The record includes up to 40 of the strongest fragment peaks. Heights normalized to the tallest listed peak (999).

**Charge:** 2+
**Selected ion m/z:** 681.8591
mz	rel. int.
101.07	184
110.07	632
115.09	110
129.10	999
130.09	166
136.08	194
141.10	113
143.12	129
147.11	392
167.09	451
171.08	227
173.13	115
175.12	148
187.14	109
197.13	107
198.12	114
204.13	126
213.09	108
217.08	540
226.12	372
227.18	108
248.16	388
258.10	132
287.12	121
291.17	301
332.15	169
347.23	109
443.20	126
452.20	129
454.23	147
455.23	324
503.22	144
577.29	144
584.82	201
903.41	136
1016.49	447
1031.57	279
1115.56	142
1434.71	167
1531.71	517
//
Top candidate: [Carbamidomethyl]-HHGQEGSILVTK
Conf.: leaning
Runners-up: H[Carbamidomethyl]HGQEGSILVTK [doubtful]
Protein: Mannose-1-phosphate guanylyltransferase catalytic subunit beta (Gmppb, Q8BTZ7) | Species: Mus musculus | Observed mass: 1361.704 Da
Fragment ions under the best match: imm Q (101.07), imm H (110.07), y1-H2O (129.10), y1-NH3 (130.09), y1 (147.11), a1 (167.09), y2 (248.16), b2 (332.15), y3 (347.23), b8-H2O²⁺ (443.20), b8²⁺ (452.20), y11²⁺ (584.82), b8 (903.41), b9 (1016.49), y10 (1031.57), b10 (1115.56)

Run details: This sample is of Mus musculus origin. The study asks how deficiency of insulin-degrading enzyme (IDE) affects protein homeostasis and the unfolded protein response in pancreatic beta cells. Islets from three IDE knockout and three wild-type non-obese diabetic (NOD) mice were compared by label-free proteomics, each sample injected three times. Sample details: strain: NOD; material: pancreatic islets. Proteolytic enzyme: trypsin. These spectra were measured on timsTOF. Peaks come from MaxQuant's processed lists, in which most multiply charged fragments are given as 1+.